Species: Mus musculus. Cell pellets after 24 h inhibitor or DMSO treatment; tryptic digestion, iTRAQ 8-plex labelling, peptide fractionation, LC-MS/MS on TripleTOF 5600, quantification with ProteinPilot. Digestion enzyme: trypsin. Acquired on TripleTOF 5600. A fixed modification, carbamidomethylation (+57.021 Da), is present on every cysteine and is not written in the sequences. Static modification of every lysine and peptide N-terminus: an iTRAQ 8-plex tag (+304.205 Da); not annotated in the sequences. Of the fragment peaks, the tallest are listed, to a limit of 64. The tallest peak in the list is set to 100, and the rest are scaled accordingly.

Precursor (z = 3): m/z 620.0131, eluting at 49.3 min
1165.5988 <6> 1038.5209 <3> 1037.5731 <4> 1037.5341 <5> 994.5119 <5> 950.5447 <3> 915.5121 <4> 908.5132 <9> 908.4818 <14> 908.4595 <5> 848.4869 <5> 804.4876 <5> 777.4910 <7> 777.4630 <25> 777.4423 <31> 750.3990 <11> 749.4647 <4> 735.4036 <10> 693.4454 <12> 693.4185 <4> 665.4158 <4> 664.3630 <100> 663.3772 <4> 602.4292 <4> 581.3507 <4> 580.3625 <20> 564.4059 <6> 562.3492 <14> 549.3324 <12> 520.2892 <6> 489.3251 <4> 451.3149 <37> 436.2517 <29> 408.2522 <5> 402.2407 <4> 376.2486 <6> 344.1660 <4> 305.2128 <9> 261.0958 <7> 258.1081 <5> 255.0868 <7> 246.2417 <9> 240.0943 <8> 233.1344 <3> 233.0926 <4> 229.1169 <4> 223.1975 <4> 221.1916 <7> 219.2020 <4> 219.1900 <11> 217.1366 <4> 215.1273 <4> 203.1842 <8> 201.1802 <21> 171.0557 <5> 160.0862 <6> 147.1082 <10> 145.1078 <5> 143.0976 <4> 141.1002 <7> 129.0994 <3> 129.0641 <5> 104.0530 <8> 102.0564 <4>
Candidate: MIDLMEQLEK, high, 99%
PTMs: only the fixed ones; Chemical formula: C67[13C]14H140N18[15N]2O24S2; Theoretical neutral mass: 1857.0201 Da; Matched intensity: 53%; Bonds covered: 9 of 9; Protein match: Unconventional myosin-Va (Myo5a, Q99104); Protein positions: 1410-1419; Protein's organism: Mus musculus; Stretches of unproven order: none
Peak annotations:
imm. E	102.06
imm. M	104.05
internal ID	229.12
internal EQ	258.11
cleaved tag	305.21
a_1	408.25
b_1	436.25
y_1	451.31
b_2	549.33
y_2-H2O	562.35
y_2	580.36
b_3	664.36
y_3	693.45
b_4	777.44
y_4-NH3	804.49
b_5	908.48
y_5	950.54
b_6	1037.53
b_7	1165.60